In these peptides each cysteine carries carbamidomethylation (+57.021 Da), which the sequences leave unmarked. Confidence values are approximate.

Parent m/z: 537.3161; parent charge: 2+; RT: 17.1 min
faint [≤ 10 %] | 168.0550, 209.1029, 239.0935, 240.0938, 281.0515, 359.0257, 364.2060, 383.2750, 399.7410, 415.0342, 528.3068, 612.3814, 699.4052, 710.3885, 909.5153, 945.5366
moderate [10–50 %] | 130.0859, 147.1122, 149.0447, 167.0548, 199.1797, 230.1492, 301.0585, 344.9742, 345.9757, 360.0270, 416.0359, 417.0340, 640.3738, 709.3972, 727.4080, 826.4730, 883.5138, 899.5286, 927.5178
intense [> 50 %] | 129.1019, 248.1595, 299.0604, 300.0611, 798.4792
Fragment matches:
147.1122 → y1 +K
248.1595 → y2 +T
383.2750 → b3 +LLR
640.3738 → b5 +QE
727.4080 → b6 +S
364.2060 → b6++
826.4730 → b7 +V
927.5178 → b8 +T
129.1019 → y1-H2O
130.0859 → y1-NH3
230.1492 → y2-H2O
709.3972 → b6-H2O
909.5153 → b8-H2O
199.1797 → a2
612.3814 → a5
798.4792 → a7
899.5286 → a8
528.3068 → prec-H2O++
Assignment: LLRQESVTK
Confidence: 0.99
Also possible: none in contention
PTMs: none
Monoisotopic mass: 1072.6241 Da
Precursor error: -6.0 ppm
Matched intensity: 51%
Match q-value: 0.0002
Protein's organism: Mus musculus
Neutral mass: 1072.618 Da
Stretches of unproven order: L1-R3, Q4-E5

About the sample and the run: Source species: Mus musculus. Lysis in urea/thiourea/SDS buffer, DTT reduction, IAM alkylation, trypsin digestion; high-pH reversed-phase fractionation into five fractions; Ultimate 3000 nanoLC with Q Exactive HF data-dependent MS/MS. Sample details: material: male germ cells; fraction: fraction 4. Peptides were produced with trypsin as the protease. Recorded with HCD fragmentation (instrument: Q Exactive HF).